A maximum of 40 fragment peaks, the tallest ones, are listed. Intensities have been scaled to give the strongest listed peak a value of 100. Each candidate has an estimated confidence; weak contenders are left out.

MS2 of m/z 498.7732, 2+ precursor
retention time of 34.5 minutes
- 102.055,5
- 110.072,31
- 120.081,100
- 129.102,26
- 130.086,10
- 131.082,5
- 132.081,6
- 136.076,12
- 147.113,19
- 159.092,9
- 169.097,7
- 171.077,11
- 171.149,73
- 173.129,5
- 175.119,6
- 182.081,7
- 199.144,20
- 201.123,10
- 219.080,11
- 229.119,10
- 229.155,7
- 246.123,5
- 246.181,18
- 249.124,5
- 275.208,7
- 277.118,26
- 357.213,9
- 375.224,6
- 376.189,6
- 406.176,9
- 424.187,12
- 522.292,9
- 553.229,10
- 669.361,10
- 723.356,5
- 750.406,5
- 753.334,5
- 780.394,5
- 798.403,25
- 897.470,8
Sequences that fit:
* VVEFFEVK [99%]
Modifications: none
Calculated mass: 995.5328 Da
Error: -0.9 ppm
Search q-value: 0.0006
Species: Saccharomyces cerevisiae
Neutral mass: 995.532 Da
Annotated peaks:
  120.081 imm(F)
  171.149 a_2
  277.118 internal EF
  129.102 y_1-H2O
  798.403 y_6
  199.144 b_2
  147.113 y_1
  246.181 y_2
  424.187 internal EFF
  201.123 internal VE-CO
  669.361 y_5
  130.086 y_1-NH3
  553.229 internal EFFE
  229.119 internal VE
  522.292 y_4
  406.176 internal EFF-H2O
  357.213 y_3-H2O
  897.470 y_7
  229.155 y_2-NH3
  375.224 y_3
  376.189 internal VEF
  780.394 y_6-H2O
  102.055 imm(E)
  249.124 internal EF-CO

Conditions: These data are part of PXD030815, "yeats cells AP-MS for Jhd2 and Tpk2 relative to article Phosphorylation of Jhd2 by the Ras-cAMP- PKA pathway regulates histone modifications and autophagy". The sample originates from Saccharomyces cerevisiae. Sample details: material: affinity-purified protein complexes from cell lysate; medium: YPD rich medium; time: grown to OD600 1.0; extract: anti-FLAG or IgG bead affinity purification, on-bead trypsin digest. enzyme=trypsin. The peptide ions were fragmented by HCD; the mass spectrometer was Q Exactive HF.